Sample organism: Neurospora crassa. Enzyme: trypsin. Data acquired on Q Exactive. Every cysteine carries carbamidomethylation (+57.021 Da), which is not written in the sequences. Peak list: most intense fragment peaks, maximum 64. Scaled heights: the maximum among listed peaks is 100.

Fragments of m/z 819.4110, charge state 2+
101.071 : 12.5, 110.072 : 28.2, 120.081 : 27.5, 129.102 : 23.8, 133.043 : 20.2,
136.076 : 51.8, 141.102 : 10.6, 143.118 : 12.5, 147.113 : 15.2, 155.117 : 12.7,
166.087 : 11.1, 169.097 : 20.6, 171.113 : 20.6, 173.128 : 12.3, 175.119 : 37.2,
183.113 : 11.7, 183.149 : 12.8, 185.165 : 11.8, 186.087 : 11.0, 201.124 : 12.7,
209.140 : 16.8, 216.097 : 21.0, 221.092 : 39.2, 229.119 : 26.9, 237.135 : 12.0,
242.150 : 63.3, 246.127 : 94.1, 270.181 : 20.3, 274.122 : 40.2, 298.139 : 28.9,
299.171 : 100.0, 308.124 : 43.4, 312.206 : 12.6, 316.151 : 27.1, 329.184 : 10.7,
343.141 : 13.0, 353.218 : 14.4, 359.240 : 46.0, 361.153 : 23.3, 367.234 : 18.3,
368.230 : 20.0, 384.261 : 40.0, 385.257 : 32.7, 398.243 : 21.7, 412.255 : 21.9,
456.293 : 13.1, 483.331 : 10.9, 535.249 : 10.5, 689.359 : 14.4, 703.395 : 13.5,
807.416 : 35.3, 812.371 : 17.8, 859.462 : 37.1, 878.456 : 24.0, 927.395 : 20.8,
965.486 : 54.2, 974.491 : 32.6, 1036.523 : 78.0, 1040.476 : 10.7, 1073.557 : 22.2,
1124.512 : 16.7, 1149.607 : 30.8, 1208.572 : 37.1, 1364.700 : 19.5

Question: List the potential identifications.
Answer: CLSQLASAGYMAPIR
Probability correct: 99%

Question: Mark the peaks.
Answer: {"101.071": "Imm-Q", "133.043": "a1", "136.076": "Imm-Y", "175.119": "y1", "216.097": "SAG internal", "246.127": "a2", "274.122": "b2", "329.184": "LSQ internal", "343.141": "b3-H2O", "361.153": "b3", "368.230": "y3-NH3", "385.257": "y3", "456.293": "y4", "807.416": "y7", "878.456": "y8", "965.486": "y9", "1036.523": "y10", "1149.607": "y11", "1364.700": "y13"}

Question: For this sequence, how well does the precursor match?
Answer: The deviation from the calculated m/z of 819.4105 is +0.6 ppm.

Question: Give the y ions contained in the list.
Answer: y1, y3, y4, y7, y8, y9, y10, y11 and y13.

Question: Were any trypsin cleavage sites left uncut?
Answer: No missed cleavages.